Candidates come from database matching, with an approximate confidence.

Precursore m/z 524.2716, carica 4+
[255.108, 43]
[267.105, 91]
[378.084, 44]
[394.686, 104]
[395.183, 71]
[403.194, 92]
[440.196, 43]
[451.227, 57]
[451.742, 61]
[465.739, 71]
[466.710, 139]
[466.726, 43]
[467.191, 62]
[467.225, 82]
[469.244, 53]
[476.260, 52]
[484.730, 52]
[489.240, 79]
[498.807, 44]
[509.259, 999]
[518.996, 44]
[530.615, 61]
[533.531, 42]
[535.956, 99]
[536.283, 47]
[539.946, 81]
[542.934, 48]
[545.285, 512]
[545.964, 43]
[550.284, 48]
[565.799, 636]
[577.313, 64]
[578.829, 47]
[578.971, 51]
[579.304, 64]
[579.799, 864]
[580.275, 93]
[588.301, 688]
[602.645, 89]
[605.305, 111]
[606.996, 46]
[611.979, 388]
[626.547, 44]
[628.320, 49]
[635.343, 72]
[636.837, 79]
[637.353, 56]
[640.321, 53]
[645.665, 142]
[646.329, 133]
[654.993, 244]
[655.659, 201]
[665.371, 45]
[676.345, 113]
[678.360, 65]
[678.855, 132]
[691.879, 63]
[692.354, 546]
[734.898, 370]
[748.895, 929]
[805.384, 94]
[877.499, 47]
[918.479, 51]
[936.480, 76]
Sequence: DRSASRDSGLLPQIHEAEI
Confidence: confident, 99%
Elemental formula: C87H144N28O32
Monoisotopic mass: 2093.0501 Da
Precursor error: +3.4 ppm
Matched intensity: 50%
From protein: CUB and zona pellucida-like domain-containing protein 1 (Cuzd1, P70412)
Residues: 543-561
Species: Mus musculus
Precursor neutral mass: 2093.057 Da
Fragment assignments: 936.48 [y8] | 579.30 [y16³⁺] | 394.69 [b7²⁺] | 466.71 [b9²⁺] | 579.80 [b11²⁺] | 628.32 [b12²⁺] | 692.35 [b13²⁺] | 748.90 [b14²⁺] | 545.29 [b15³⁺] | 588.30 [b16³⁺] | 611.98 [b17³⁺] | 654.99 [b18³⁺] | 580.28 [y5-H2O] | 255.11 [b2-NH3] | 467.19 [int. HEAE] | 476.26 [int. PQIH] | 605.31 [int. PQIHE] | 676.35 [int. PQIHEA]

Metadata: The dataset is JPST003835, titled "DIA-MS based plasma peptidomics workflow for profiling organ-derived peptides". Species of origin: Mus musculus. Recorded for this sample: material: pancreas; extract: endogenous peptide extract. No protease step here; the peptides were measured undigested. Source instrument: timsTOF HT.